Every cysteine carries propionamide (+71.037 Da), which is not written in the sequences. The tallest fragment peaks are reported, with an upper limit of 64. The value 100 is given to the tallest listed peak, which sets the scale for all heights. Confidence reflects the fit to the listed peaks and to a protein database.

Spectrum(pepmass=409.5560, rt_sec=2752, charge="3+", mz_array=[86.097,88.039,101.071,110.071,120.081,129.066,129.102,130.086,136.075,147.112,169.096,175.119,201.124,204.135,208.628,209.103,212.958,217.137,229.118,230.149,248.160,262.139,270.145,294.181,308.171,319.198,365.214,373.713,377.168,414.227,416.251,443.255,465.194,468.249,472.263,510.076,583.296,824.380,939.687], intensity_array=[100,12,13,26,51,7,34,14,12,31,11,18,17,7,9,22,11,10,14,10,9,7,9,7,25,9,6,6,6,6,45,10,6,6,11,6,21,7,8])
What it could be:
* AHVFQIDPATK 0.99
PTMs: none
Chemical formula: C56H87N15O16
Mass error: +0.5 ppm
Matched intensity: 75%
Cleavages seen: 7 of 10
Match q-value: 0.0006
From protein: Homer scaffold protein 3 (HOMER3, F1MW19)
Position in protein: 14-24
Organism: Bos taurus
Neutral mass: 1225.646 Da
Identified fragments: 86.097: immonium L/I; 120.081: immonium F; 416.251: y4; 129.102: y1-H2O; 147.112: y1; 110.071: immonium H; 308.171: b3; 209.103: b2; 583.296: b5; 201.124: int ID-CO; 130.086: y1-NH3; 229.118: int ID; 101.071: immonium Q; 88.039: immonium D; 169.096: int PA; 230.149: y2-H2O; 208.628: y4++; 319.198: y3; 248.160: y2; 270.145: int PAT

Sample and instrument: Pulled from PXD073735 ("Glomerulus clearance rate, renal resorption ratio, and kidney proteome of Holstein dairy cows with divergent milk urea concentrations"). The sample under study is from Bos taurus. The sample: strain: German Holstein; material: kidney cortex and medulla; medium: total mixed ration, 15% crude protein. The protease here was trypsin. Acquired on Q Exactive HF.